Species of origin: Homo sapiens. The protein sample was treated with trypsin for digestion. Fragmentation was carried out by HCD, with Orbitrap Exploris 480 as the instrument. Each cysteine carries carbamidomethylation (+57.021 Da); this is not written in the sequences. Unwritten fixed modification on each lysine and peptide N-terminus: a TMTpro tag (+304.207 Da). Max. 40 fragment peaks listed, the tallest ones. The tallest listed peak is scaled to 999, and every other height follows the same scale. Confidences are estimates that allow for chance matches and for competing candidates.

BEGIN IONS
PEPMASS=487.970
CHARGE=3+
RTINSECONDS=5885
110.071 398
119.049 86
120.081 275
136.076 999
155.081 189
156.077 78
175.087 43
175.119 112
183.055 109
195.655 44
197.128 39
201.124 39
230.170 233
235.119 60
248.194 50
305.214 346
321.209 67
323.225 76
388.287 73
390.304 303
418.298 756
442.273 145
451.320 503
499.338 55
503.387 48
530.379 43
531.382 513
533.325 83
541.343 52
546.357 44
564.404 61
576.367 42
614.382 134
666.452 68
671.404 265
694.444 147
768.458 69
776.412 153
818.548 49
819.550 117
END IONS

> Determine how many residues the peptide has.
Residues: 7.

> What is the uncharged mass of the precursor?
Computed: 1460.888 Da. Method: (m/z − 1.00728) × 3.

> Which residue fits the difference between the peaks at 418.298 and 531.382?
The residue matching the gap of 113.084 is leucine or isoleucine (L/I), residue mass 113.084.

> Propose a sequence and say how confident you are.
LLYPGYK, probability 0.99

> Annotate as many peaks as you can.
* 136.076 = immonium Y
* 155.081 = internal PG
* 305.214 = cleaved tag
* 390.304 = a1
* 418.298 = b1
* 451.320 = y1
* 503.387 = a2
* 531.382 = b2
* 614.382 = y2
* 666.452 = a3
* 671.404 = y3
* 694.444 = b3
* 768.458 = y4

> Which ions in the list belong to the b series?
b1, b2 and b3.

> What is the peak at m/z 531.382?
The signal at m/z 531.382 corresponds to b2, namely the first 2 residues (LL), charge 1+.

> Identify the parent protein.
Rab3 GTPase-activating protein non-catalytic subunit (RAB3GAP2, Q9H2M9), residues 497 to 503.

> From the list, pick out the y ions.
y1, y2, y3 and y4.